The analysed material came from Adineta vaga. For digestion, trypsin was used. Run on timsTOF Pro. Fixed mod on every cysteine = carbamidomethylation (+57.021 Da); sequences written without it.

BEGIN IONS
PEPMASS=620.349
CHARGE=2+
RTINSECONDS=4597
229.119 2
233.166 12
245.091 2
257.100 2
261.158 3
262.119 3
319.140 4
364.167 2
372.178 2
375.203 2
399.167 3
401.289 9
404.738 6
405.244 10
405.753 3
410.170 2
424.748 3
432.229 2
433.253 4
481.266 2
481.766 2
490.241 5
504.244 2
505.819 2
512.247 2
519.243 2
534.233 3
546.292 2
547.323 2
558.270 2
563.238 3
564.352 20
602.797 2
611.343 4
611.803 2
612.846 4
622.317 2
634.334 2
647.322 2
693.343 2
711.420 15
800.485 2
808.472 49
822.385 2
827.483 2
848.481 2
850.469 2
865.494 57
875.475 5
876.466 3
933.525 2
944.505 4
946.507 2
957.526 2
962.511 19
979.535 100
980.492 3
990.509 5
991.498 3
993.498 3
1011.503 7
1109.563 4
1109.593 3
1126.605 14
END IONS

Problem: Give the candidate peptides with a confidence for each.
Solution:
- LFNGPFYLIR (99%)

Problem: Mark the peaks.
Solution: a2 at 233.166, b2 at 261.158, int(FN) at 262.119, int(FNG) at 319.140, b3 at 375.203, y3 at 401.289, y6²⁺ at 404.738, b4 at 432.229, y7²⁺ at 433.253, y8-NH3²⁺ at 481.766, b5-NH3 at 512.247, y4-NH3 at 547.323, y4 at 564.352, precursor-H2O²⁺ at 611.343, y5 at 711.420, y6 at 808.472, b7-NH3 at 822.385, y7 at 865.494, y8-NH3 at 962.511, y8 at 979.535, y9-NH3 at 1109.593, y9 at 1126.605